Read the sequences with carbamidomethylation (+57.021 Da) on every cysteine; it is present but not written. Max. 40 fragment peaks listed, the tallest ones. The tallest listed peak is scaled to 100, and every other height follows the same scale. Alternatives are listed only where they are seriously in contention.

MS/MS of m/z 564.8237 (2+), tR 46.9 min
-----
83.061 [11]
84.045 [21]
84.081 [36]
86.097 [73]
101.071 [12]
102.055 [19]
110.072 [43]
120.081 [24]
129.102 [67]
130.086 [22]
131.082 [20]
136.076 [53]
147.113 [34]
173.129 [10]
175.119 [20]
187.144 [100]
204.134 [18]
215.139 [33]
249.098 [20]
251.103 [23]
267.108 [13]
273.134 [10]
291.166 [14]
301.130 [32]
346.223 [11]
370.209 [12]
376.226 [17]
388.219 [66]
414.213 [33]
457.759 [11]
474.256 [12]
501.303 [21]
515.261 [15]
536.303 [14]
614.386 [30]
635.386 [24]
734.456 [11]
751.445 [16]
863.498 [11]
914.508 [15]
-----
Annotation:
187.14 a2+
86.10 Imm-L/I
129.10 y1-H2O+
388.22 y4+
136.08 Imm-Y
110.07 Imm-H
84.08 Imm-K-NH3
147.11 y1+
414.21 int. IYH
215.14 b2+
301.13 int. YH
614.39 y6+
130.09 y1-NH3+
501.30 y5+
204.13 y2+
376.23 y7++
751.45 y7+
515.26 b4+
914.51 y8+
291.17 y3+
370.21 y4-H2O+
457.76 y8++
273.13 int. YH-CO
First choice: TIYHLLPSGK
Conf.: 0.99
Calculated monoisotopic mass: 1127.6339 Da; Intensity explained: 74%; Residues whose order the peaks leave open: T1-I2

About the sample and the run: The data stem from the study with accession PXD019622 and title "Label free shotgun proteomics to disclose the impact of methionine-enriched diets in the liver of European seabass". Sample origin: Dicentrarchus labrax. Sample conditions: material: liver; time: 85 days of feeding. Proteolysis was carried out with trypsin. Measurements were performed with Q Exactive as the instrument.